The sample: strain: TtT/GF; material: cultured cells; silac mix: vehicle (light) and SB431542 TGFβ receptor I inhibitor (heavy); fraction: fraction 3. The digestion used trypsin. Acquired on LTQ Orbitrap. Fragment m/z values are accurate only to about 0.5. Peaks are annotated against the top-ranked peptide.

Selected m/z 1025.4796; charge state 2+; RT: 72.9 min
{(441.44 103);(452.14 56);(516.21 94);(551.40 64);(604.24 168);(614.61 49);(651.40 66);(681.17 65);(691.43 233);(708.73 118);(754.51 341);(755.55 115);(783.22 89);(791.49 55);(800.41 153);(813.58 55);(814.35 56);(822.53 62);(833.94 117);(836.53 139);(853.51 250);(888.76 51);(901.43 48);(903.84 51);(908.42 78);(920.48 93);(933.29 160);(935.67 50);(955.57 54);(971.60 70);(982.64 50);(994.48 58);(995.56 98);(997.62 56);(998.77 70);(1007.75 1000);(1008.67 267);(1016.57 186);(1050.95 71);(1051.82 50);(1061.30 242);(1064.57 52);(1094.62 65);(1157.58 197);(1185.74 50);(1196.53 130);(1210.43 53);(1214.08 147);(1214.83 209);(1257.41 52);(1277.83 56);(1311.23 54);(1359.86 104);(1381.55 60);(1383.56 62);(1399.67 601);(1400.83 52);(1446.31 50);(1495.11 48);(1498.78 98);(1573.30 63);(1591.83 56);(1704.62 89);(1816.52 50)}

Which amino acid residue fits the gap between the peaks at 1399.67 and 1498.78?
Measured gap 99.11 versus residue mass 99.07: a match to valine (V).

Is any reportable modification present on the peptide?
Yes: a heavy SILAC label on R18.

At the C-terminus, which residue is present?
R, that is, arginine.

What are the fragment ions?
441.44 is y3, 604.24 is y4, 651.40 is b6, 691.43 is y5, 800.41 is y14²⁺, 836.53 is b8 or y6-H2O, 908.42 is y16²⁺, 955.57 is y7, 1016.57 is prec-H2O²⁺, 1157.58 is y9, 1196.53 is b12, 1214.83 is y10, 1359.86 is b13, 1381.55 is y12-H2O, 1399.67 is y12, 1400.83 is y12 M+1, 1498.78 is y13, 1591.83 is b15-H2O, 1704.62 is b16-H2O

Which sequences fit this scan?
SFESTVGQGSDTYSYIFR[Label:13C(6)] 99%

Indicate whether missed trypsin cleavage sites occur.
No missed sites.